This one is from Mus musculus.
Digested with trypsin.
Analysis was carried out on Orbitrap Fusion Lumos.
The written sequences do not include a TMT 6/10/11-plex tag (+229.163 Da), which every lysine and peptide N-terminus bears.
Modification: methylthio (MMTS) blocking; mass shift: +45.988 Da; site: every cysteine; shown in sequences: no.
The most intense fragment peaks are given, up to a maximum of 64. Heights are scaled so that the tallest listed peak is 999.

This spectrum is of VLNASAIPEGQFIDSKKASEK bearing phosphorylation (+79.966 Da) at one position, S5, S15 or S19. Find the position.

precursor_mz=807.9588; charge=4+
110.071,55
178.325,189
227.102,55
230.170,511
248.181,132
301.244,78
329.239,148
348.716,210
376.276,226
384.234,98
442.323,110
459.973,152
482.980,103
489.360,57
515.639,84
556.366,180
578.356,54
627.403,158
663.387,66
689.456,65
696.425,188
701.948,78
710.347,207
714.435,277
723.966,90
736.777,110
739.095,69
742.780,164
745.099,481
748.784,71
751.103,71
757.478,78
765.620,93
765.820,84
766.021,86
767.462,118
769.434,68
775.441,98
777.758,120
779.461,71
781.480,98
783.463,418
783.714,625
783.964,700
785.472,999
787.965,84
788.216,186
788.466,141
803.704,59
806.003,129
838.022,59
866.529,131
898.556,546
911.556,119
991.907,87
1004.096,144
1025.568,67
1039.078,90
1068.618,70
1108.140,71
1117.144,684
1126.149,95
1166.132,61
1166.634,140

S15 bears the modification, and the peptide is VLNASAIPEGQFIDS(ph)KKASEK. The assignment to S15 agrees with y6+++ at 459.973, y4+ at 663.387 and y6++ at 689.456, while the assignment to S19 does not. b5+ at 714.435, b6+ at 785.472 and b7+ at 898.556 will fit S15 but will not fit S5.

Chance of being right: 0.98
Matched peaks: y1+ = 376.276, y4+ = 663.387, y6++ = 689.456, y6+++ = 459.973, y7+++ = 515.639, y14++ = 1166.132, y14+++ = 777.758, b1+ = 329.239, b2+ = 442.323, b3+ = 556.366, b4+ = 627.403, b5+ = 714.435, b6+ = 785.472, b7+ = 898.556, y7-H3PO4++ = 723.966, y8-H3PO4++ = 781.480, y9-H3PO4++ = 838.022, y10-H3PO4++ = 911.556, y12-H3PO4++ = 1004.096, y13-H3PO4++ = 1068.618, y14-H3PO4++ = 1117.144, b5-H2O+ = 696.425, b6-H2O+ = 767.462, a1+ = 301.244, a6+ = 757.478, p-H3PO4++++ = 783.463, p-NH3++++ = 803.704, internal-PE = 227.102, tag ion = 230.170, p-H3PO4++++ isotope = 783.714, p-H3PO4++++ 2nd isotope = 783.964, y14++ isotope = 1166.634